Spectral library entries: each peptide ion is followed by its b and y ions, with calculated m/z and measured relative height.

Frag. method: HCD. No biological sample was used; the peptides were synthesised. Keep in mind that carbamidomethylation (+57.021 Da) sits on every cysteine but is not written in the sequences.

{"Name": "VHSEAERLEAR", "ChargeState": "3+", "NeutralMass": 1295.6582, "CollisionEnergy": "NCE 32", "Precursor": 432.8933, "msms": [[175.119,6,"y1"],[237.135,18,"b2"],[246.156,20,"y2"],[322.696,4,"y5(2+)"],[375.199,3,"y3"],[422.735,9,"y7(2+)"],[487.257,9,"y8(2+)"],[488.283,5,"y4"],[530.773,100,"y9(2+)"],[599.302,15,"y10(2+)"]]}

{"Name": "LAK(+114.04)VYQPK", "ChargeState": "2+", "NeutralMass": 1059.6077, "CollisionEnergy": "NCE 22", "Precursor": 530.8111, "msms": [[147.113,11,"y1"],[185.128,20,"b2"],[244.166,70,"y2"],[372.224,13,"y3"],[427.266,51,"b3"],[438.751,100,"y6(2+)"],[474.269,54,"y7(2+)"],[526.335,36,"b4"],[535.287,47,"y4"],[634.356,71,"y5"],[689.398,19,"b5"],[817.457,57,"b6"],[876.494,48,"y6"],[947.531,17,"y7"]]}

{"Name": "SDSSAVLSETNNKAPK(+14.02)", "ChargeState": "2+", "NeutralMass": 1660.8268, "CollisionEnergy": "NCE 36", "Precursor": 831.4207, "msms": [[161.128,5,"y1"],[203.066,21,"b2"],[258.181,33,"y2"],[290.098,21,"b3"],[329.218,23,"y3"],[448.167,32,"b5"],[457.313,6,"y4"],[458.248,4,"y8(2+)"],[501.764,5,"y9(2+)"],[547.236,12,"b6"],[558.306,12,"y10(2+)"],[685.399,6,"y6"],[786.447,29,"y7"],[915.489,26,"y8"],[1002.521,94,"y9"],[1115.605,100,"y10"],[1214.674,25,"y11"],[1285.711,11,"y12"]]}

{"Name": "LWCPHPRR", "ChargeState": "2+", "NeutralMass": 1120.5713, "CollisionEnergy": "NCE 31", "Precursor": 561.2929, "msms": [[175.119,100,"y1"],[300.171,43,"b2"],[331.696,32,"y5(2+)"],[411.711,52,"y6(2+)"],[428.273,17,"y3"],[460.201,17,"b3"],[504.751,23,"y7(2+)"],[662.385,42,"y5"],[694.313,19,"b5"],[947.467,37,"b7"]]}

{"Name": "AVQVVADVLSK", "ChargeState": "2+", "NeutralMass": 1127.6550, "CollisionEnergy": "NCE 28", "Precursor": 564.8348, "msms": [[147.113,19,"y1"],[171.113,40,"b2"],[234.145,13,"y2"],[299.171,54,"b3"],[347.229,14,"y3"],[366.219,8,"y7(2+)"],[398.240,19,"b4"],[446.297,13,"y4"],[479.782,8,"y9(2+)"],[561.324,21,"y5"],[632.361,57,"y6"],[731.430,100,"y7"],[830.498,81,"y8"],[958.557,46,"y9"]]}

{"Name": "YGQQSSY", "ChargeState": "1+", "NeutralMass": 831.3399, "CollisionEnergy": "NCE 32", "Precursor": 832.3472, "msms": [[182.081,17,"y1"],[221.092,24,"b2"],[269.113,21,"y2"],[349.151,100,"b3"],[356.145,5,"y3"],[477.209,38,"b4"],[484.204,15,"y4"],[564.241,15,"b5"],[651.273,6,"b6"]]}

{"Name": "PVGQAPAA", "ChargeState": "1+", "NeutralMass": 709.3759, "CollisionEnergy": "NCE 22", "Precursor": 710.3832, "msms": [[197.128,1,"b2"],[258.145,11,"y3"],[329.182,8,"y4"],[382.208,16,"b4"],[453.246,100,"b5"],[457.241,2,"y5"],[514.262,8,"y6"],[550.298,5,"b6"],[613.330,2,"y7"],[621.336,12,"b7"]]}

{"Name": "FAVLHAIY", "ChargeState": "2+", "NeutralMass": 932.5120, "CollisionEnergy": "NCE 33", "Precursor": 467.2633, "msms": [[182.081,100,"y1"],[219.113,87,"b2"],[284.666,48,"b5(2+)"],[295.165,9,"y2"],[318.181,18,"b3"],[431.265,5,"b4"],[503.261,48,"y4"],[568.324,34,"b5"],[616.345,18,"y5"],[639.361,77,"b6"],[715.414,20,"y6"],[786.451,25,"y7"]]}

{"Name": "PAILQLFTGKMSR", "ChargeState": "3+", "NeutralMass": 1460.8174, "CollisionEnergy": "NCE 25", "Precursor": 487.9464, "msms": [[169.097,43,"b2"],[282.181,19,"b3"],[340.181,14,"y6(2+)"],[393.191,10,"y3"],[395.265,5,"b4"],[413.716,5,"y7(2+)"],[470.258,10,"y8(2+)"],[523.324,10,"b5"],[534.287,24,"y9(2+)"],[578.308,19,"y5"],[590.829,71,"y10(2+)"],[600.844,10,"b11(2+)"],[636.408,19,"b6"],[647.371,100,"y11(2+)"],[679.356,33,"y6"],[682.890,81,"y12(2+)"],[826.424,14,"y7"],[939.508,10,"y8"]]}

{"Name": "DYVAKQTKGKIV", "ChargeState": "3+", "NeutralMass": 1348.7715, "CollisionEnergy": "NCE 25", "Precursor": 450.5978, "msms": [[118.086,5,"y1"],[231.170,3,"y2"],[279.098,26,"b2"],[378.166,7,"b3"],[387.248,1,"y7(2+)"],[416.287,4,"y4"],[449.203,1,"b4"],[486.814,58,"y9(2+)"],[536.348,100,"y10(2+)"],[544.382,1,"y5"],[560.311,6,"b10(2+)"],[616.854,11,"b11(2+)"],[617.880,3,"y11(2+)"],[645.429,2,"y6"],[773.488,2,"y7"]]}